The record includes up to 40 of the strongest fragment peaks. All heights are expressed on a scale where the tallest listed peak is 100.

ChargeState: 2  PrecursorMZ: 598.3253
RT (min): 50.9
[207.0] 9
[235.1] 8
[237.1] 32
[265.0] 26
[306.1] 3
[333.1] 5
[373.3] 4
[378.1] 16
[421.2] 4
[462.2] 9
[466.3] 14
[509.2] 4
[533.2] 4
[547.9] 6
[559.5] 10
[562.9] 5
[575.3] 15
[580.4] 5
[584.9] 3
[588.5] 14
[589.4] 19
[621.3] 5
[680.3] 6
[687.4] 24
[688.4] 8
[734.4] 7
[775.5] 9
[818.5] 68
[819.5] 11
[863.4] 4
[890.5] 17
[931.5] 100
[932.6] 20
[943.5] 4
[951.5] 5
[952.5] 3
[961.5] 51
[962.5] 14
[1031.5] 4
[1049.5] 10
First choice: TYIMQDALIK, 0.99
PTMs: none
Chemical formula: C54H90N12O16S
Theoretical neutral mass: 1194.6318 Da
Error: +3.5 ppm
Share of listed intensity explained: 65%
Bond coverage: 7 of 9
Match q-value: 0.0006
Order taken from the database: D6-A7
Peak identities: a2 = 237.1, b2 = 265.0, y3 = 373.3, b3 = 378.1, y8++ = 466.3, b4 = 509.2, y9++ = 547.9, y5 = 559.5, p-H2O++ = 589.4, y6 = 687.4, y6 13C = 688.4, b6-H2O = 734.4, y7 = 818.5, y7 13C = 819.5, y8 = 931.5, y8 13C = 932.6, b9-H2O = 1031.5, b9 = 1049.5

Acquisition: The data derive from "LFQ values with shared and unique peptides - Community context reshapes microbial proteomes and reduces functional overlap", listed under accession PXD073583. Sample details: medium: YCFA medium. The peptides result from digestion with trypsin. Which fragmentation method? CID. Fragments were measured at unit resolution, so match them within 0.5 m/z.